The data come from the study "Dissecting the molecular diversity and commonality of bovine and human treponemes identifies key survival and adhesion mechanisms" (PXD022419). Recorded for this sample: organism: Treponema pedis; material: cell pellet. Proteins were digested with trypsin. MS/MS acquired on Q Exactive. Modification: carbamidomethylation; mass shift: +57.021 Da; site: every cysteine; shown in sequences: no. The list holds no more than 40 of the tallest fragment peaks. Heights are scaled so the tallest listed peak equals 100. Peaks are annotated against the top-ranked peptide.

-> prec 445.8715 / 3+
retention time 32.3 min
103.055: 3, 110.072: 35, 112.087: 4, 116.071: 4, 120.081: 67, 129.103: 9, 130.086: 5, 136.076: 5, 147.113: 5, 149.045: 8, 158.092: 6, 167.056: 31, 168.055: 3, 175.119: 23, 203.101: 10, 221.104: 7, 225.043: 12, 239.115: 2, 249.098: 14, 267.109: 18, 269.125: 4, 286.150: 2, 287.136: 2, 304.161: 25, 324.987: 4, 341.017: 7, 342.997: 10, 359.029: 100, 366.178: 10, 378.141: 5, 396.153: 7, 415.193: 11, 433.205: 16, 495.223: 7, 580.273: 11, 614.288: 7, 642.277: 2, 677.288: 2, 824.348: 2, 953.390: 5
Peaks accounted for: y(1) (175.119), y(2) (304.161), y(3) (433.205), y(4) (580.273), b(3) (366.178), b(4) (495.223), y(1)-NH3 (158.092), y(2)-H2O (286.150), y(2)-NH3 (287.136), y(3)-H2O (415.193), y(5)-NH3 (677.288), internal EH-CO (239.115), internal EH-H2O (249.098), internal EH (267.109), internal EHE-H2O (378.141), internal EHE (396.153), imm H (110.072), imm R-NH3 (112.087), imm F (120.081)
Top hit: VEHEFNFEER
Match confidence: 99%
Elemental formula: C59H82N16O20; Calculated monoisotopic mass: 1334.5891 Da; Precursor mass error: +2.6 ppm; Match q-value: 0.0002; Precursor neutral mass: 1334.593 Da; Stretches of unproven order: V1-H3, F5-N6